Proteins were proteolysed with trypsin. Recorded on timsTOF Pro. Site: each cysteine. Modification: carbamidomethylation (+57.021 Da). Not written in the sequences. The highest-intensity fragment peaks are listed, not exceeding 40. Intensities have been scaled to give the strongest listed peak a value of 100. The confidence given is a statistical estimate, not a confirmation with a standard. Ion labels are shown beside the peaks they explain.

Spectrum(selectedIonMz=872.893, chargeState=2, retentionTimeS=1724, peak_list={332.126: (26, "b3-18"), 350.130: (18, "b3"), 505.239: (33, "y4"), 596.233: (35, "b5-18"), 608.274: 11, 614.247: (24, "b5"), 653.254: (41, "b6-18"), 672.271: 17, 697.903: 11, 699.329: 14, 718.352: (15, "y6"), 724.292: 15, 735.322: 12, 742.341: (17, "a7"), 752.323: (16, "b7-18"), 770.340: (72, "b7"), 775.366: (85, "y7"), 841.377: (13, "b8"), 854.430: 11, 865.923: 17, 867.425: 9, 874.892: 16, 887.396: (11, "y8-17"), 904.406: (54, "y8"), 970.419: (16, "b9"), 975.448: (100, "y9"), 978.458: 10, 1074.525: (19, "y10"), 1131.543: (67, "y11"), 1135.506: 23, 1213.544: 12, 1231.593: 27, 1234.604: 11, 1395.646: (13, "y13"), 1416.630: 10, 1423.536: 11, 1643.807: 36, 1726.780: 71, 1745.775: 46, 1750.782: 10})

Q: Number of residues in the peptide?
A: 16 residues long.

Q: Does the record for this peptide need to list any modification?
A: No.

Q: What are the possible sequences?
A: DSFYTGVAEGNVNSER - secure

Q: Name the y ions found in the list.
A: y4, y6, y7, y8, y9, y10, y11 and y13.